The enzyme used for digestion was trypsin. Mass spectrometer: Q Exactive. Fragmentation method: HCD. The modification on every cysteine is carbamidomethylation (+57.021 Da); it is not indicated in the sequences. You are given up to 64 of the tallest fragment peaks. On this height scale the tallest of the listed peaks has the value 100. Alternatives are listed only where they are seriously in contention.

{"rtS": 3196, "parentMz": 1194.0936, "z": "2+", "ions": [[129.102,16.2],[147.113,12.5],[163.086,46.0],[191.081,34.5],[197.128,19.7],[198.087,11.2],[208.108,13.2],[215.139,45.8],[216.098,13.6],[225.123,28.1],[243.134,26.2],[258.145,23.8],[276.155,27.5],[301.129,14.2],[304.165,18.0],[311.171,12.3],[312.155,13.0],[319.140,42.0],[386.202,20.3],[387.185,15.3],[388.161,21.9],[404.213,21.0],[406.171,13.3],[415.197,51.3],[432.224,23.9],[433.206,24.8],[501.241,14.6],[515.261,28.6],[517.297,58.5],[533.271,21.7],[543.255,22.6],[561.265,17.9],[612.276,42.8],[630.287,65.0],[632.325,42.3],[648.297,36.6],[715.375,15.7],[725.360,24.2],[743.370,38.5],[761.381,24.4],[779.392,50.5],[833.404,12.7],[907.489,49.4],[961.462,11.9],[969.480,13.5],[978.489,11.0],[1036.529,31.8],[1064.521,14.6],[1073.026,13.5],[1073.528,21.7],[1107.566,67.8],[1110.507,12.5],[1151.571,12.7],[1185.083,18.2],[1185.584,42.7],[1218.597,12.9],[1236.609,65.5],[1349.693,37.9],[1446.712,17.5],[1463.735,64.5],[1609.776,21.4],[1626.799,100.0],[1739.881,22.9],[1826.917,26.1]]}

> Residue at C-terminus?
The residue is lysine (K).

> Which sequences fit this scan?
ELW[+3.9949]QSIYNLEAEKFDLQEK
ID confidence: 90%
Close rivals: none

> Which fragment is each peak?
1626.799: y13, 1107.566: y9, 1236.609: y10, 630.287: b5-H2O, 1463.735: y12, 517.297: y4, 415.197: b3-H2O, 779.392: y6, 907.489: y7, 215.139: a2, 1185.584: p-NH3++, 632.325: y5, 319.140: int. W[+3.9949]Q, 743.370: b6-H2O, 1349.693: y11, 648.297: b5, 1036.529: y8, 225.123: b2-H2O, 276.155: y2, 243.134: b2, 1826.917: y15, 433.206: b3, 761.381: b6, 432.224: int. LW[+3.9949]Q, 258.145: y2-H2O, 1739.881: y14, 543.255: b4-H2O, 388.161: int. W[+3.9949]QS-H2O, 1073.528: y17++ isotope, 533.271: a4, 1609.776: y13-NH3, 404.213: y3, 386.202: y3-H2O, 1185.083: p-H2O++, 304.165: int. LW[+3.9949], 561.265: b4, 1446.712: y12-NH3, 129.102: y1-H2O, 387.185: y3-NH3, 1064.521: y17-NH3++, 216.098: int. QS, 1073.026: y17++, 969.480: y16-NH3++, 406.171: int. W[+3.9949]QS, 1218.597: y10-H2O, 1151.571: b9, 147.113: y1, 198.087: int. QS-H2O

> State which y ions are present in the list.
y1, y2, y3, y4, y5, y6, y7, y8, y9, y10, y11, y12, y13, y14, y15 and y17.

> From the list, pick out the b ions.
b2, b3, b4, b5, b6 and b9.